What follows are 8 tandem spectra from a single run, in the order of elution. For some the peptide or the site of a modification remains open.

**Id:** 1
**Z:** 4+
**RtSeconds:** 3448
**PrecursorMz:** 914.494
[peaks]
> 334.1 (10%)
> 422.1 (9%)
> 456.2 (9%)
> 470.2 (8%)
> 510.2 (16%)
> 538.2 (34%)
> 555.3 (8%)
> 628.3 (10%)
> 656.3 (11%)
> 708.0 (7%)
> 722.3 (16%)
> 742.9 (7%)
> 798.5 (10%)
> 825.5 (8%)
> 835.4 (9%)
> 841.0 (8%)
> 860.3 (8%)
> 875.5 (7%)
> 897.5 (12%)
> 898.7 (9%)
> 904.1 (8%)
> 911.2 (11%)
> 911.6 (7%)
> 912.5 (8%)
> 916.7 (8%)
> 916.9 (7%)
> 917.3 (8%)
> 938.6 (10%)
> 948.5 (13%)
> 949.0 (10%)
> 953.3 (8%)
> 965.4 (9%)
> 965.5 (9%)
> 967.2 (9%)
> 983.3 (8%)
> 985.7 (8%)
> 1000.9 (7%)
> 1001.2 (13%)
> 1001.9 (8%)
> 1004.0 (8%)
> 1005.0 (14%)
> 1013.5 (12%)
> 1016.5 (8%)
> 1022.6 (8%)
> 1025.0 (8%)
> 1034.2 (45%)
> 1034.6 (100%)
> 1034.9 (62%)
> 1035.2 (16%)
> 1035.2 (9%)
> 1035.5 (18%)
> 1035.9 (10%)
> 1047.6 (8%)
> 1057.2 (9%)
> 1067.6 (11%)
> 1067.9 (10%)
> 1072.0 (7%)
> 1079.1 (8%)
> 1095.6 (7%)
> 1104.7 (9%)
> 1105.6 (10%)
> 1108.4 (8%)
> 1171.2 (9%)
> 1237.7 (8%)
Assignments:
y6	722.3
y7	835.4
y8	948.5
y9	1095.6
y27+++	1000.9
y28+++	1034.6
y30+++	1105.6
b5	456.2
b6	555.3
b7	656.3
b6-NH3	538.2
a7	628.3
Assignment: GGLNNVTGGLWLTDVAHHHLALAVLFILAGHM[Oxidation]YK
Chance of being right: 0.90
Alternative assignments: none

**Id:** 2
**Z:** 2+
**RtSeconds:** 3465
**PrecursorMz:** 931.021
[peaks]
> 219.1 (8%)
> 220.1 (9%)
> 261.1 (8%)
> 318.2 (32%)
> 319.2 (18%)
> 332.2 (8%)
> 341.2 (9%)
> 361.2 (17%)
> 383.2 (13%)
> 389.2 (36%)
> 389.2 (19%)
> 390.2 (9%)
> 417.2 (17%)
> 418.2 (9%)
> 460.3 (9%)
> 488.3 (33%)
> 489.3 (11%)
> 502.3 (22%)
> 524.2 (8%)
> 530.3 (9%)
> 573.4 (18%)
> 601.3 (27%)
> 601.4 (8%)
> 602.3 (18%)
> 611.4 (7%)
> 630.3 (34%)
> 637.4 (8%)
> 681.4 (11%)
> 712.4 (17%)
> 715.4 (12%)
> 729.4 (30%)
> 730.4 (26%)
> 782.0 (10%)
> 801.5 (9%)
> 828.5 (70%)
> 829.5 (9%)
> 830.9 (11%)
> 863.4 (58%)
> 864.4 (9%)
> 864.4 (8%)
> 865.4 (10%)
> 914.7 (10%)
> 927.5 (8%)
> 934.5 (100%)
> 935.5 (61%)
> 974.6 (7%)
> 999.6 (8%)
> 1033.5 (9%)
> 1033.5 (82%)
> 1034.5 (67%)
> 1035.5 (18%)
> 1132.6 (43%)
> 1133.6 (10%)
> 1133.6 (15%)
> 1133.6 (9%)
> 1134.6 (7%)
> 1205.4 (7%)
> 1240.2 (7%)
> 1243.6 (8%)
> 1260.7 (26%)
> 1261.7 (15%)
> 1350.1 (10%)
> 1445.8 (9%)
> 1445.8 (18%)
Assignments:
y2	361.2
y3	524.2
y6	863.4
y7	934.5
y8	1033.5
y9	1132.6
y10	1260.7
b2	219.1
b3	318.2
b4	417.2
b5	488.3
b6	601.3
b7	729.4
b8	828.5
b9	927.5
y10-NH3	1243.6
b7-NH3	712.4
a4	389.2
a5	460.3
a6	573.4
b5 13C	489.3
b8 13C	829.5
y6 13C	864.4
y7 13C	935.5
y8 13C	1034.5
y9 13C	1133.6
y10 13C	1261.7
Assignment: FAVVALQVVAPLEYWR
Chance of being right: 0.99
Alternative assignments: none

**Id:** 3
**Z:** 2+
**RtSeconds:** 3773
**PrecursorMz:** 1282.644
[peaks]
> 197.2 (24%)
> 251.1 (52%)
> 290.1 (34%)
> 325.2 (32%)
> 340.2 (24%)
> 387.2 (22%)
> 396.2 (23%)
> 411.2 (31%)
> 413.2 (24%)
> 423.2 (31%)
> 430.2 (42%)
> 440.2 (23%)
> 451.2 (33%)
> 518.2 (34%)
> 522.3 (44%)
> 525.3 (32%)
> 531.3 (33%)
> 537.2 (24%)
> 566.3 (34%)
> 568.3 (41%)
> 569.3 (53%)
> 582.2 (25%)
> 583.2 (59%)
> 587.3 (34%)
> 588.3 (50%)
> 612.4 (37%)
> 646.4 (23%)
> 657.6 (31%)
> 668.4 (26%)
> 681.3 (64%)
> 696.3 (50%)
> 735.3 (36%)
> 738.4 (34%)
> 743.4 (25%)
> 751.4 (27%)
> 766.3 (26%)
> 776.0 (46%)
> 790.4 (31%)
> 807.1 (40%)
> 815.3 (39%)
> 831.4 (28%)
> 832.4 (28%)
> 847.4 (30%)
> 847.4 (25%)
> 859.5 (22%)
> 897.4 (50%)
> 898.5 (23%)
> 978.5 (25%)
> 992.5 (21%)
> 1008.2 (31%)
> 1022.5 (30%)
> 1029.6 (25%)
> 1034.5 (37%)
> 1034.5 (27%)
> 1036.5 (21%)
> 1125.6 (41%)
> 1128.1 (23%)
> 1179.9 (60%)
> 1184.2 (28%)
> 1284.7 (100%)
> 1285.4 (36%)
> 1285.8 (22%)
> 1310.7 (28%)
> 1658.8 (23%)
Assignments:
y3	451.2
y7	897.4
y8	1034.5
y10	1310.7
b5	582.2
b6	681.3
b9	978.5
b10	1125.6
a7	766.3
y7 13C	898.5
Assignment: FYAAEVILAFEYIHSMDILYR
Chance of being right: 0.90
Alternative assignments: none

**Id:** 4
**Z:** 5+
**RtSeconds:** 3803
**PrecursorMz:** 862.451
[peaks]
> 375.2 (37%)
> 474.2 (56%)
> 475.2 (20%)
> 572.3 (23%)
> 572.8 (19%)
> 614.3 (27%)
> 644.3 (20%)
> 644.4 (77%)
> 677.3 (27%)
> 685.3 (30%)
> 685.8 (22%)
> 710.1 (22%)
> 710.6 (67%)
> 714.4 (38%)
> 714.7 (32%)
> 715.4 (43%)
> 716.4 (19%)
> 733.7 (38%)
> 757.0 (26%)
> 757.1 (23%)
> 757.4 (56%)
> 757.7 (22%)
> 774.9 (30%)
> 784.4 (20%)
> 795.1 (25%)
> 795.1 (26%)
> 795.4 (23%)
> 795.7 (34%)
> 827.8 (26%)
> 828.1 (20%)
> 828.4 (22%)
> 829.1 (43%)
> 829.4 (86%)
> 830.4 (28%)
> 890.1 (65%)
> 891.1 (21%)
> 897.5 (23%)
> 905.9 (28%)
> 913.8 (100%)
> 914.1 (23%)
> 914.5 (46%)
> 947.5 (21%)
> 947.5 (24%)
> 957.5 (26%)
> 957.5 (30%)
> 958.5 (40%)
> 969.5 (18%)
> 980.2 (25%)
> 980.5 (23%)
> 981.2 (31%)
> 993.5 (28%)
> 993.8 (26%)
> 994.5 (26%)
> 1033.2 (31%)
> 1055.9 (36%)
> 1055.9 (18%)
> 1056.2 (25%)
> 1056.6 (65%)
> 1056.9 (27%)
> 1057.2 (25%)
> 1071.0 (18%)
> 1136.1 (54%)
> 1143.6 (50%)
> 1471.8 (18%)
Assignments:
y3	375.2
y4	474.2
y6	644.4
y7	715.4
y8	829.4
y9	957.5
y10	1143.6
y10++	572.3
y13++	685.8
y14	1471.8
y21++	1056.6
b7	914.5
b17++	1071.0
b19+++	757.4
b20+++	795.1
b21+++	828.1
b23+++	890.1
b24+++	913.8
b26+++	980.2
b6-NH3	784.4
b7-NH3	897.5
y4 13C	475.2
y7 13C	716.4
y8 13C	830.4
Assignment: LREC[Carbamidomethyl]ELIHGRWAM[Oxidation]LFVLGALVGEAVTGVAWQNAGLVEAR
Chance of being right: 0.90
Alternative assignments: none

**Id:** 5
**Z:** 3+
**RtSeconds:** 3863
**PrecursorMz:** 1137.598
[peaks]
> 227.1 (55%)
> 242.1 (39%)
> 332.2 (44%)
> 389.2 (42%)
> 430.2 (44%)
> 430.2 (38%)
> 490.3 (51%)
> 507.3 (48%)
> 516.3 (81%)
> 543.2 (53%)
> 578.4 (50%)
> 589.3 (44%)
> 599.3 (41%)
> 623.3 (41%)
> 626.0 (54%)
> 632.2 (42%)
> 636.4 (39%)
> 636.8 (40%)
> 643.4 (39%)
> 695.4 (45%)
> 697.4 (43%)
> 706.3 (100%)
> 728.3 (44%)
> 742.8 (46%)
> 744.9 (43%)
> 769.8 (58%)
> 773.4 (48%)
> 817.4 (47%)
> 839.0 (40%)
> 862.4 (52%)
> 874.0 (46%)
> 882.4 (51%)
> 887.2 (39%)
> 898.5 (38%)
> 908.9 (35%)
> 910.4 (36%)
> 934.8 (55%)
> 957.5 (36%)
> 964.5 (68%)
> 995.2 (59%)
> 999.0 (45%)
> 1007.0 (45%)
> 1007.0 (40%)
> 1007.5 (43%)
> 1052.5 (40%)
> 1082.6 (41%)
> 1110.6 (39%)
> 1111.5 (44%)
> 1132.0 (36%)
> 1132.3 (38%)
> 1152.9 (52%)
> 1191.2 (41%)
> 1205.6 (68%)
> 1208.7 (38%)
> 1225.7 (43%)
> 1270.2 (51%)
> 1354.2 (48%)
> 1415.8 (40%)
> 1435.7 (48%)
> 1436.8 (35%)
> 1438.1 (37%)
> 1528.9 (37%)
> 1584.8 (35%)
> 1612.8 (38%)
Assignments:
y5	623.3
b4	430.2
b5	543.2
b6	706.3
b10	1111.5
b16++	908.9
b9 or y17++	964.5
p-H2O+++	1132.0
Assignment: TNVDLYNGSM[Oxidation]FLLFIATLALFAGWLHLEPK
Chance of being right: 0.90
Alternative assignments: none

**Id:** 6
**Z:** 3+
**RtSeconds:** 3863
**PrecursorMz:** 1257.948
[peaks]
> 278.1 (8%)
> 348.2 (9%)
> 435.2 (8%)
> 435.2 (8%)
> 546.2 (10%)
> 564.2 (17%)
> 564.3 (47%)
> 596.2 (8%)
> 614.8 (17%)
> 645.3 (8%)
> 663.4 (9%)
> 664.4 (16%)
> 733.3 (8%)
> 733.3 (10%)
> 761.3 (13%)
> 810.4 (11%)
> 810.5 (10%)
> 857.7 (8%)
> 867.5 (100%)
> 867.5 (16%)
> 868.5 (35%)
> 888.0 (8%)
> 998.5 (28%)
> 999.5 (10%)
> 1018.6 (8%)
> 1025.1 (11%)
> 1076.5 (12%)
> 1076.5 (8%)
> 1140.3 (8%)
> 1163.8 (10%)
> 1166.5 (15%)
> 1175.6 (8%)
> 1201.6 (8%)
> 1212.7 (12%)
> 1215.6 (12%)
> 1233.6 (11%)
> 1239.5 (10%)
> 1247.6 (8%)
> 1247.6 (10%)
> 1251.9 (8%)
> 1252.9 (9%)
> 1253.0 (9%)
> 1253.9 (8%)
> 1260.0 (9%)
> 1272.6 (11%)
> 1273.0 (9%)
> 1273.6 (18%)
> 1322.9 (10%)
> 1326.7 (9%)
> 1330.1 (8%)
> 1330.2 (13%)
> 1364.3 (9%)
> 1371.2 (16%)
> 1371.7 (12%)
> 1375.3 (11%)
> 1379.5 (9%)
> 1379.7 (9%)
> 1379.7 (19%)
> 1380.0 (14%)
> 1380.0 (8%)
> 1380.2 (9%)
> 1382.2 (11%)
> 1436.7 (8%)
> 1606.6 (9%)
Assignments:
y3	435.2
y4	564.3
y5	663.4
y6	810.4
y7	867.5
y10++	614.8
y11++	664.4
b6	761.3
b22++	1272.6
b24++	1379.7
y4-H2O	546.2
y5-H2O	645.3
y21-NH3++	1247.6
b5-H2O	596.2
a6	733.3
p-H2O+++	1251.9
Assignment: EGYTYFGFSLPFSGSQITWFEVLTM[Oxidation]GFVEIFR
Chance of being right: 0.40
Alternative assignments: EGYTYFGFSLP[Oxidation]FSGSQITWFEVLTMGFVEIFR 0.30; EGYTYFGFSLPFSGSQITW[Oxidation]FEVLTMGFVEIFR 0.20

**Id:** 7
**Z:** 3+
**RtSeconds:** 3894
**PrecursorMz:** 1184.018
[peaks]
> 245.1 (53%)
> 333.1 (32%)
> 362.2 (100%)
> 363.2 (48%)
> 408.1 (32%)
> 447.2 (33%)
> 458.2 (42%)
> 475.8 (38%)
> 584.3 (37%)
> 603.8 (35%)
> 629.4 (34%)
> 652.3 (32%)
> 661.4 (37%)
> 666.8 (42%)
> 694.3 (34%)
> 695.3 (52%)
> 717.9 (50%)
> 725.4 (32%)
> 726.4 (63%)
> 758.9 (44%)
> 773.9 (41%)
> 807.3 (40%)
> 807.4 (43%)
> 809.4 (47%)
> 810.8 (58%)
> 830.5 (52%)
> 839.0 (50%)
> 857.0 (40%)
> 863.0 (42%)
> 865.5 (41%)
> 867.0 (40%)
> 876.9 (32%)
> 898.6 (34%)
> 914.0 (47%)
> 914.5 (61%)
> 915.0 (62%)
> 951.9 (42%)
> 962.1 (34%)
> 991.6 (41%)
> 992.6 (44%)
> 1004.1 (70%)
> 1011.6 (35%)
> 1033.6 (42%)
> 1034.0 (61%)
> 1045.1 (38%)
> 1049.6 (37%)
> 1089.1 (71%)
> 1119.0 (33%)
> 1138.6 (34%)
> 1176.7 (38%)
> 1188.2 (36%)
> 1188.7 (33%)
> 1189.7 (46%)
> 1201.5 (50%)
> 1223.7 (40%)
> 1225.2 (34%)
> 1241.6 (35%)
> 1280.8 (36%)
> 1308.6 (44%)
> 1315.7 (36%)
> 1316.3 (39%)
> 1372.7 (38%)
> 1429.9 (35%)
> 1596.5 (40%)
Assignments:
y3	362.2
y6	694.3
y7	807.4
y9	991.6
b14++	758.9
b18++	1004.1
b20++	1089.1
b21++	1138.6
b22++	1188.2
b23++	1223.7
b25++	1316.3
b26++	1372.7
y4-H2O	458.2
Assignment: IRGTLLLSLAFMEALTIYGLVVALAIIFANPFV
Chance of being right: 0.90
Alternative assignments: none

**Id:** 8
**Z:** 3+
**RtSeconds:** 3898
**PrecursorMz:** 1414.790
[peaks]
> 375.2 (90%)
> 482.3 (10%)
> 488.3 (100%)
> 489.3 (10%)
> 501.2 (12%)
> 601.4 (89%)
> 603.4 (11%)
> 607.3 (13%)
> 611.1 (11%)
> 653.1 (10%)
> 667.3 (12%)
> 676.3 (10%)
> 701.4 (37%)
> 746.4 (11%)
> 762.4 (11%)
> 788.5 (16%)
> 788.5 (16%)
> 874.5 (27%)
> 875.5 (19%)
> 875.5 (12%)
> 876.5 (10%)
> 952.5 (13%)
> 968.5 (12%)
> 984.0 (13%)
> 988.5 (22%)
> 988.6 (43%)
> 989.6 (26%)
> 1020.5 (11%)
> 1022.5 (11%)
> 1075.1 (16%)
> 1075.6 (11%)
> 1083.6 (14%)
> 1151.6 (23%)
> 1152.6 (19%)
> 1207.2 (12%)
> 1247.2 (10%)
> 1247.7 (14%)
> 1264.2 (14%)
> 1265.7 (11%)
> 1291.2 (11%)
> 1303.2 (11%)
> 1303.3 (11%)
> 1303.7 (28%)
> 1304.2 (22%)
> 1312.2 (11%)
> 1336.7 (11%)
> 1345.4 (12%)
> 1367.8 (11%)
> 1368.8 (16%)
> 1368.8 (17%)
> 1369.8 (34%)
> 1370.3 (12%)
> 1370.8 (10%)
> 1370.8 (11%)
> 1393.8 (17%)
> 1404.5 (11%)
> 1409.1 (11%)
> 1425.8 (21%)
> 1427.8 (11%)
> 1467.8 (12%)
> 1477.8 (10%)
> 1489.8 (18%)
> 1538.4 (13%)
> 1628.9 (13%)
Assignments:
y3	375.2
y4	488.3
y5	601.4
y8	874.5
y9	988.6
y10	1151.6
y12	1393.8
b10	952.5
b11	1083.6
b20++	1075.1
b24++	1312.2
b25++	1368.8
y11-NH3	1247.7
b24-H2O++	1303.2
b27++ or y13-NH3	1489.8
y4 13C	489.3
y9 13C	989.6
y10 13C	1152.6
Assignment: VLPGWGTAGIMLIFM[Oxidation]TLFAIFLTIILEIYNSSVILDIK
Chance of being right: 0.50
Alternative assignments: VLPGWGTAGIM[Oxidation]LIFMTLFAIFLTIILEIYNSSVILDIK 0.10

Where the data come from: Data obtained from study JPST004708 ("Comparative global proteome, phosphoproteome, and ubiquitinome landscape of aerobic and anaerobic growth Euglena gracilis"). The biological source of the sample is Euglena gracilis. The sample: strain: NIES-48; material: cells; treatment: aerobic; medium: nitrogen-free modified Cramer-Myers medium pH 3.5; extract: K-epsilon-GG ubiquitin remnant peptide enrichment; method: timsTOF HT, 60 min gradient, DDA. The proteins were cleaved with trypsin. The fragment scans are low resolution (about ±0.5 m/z).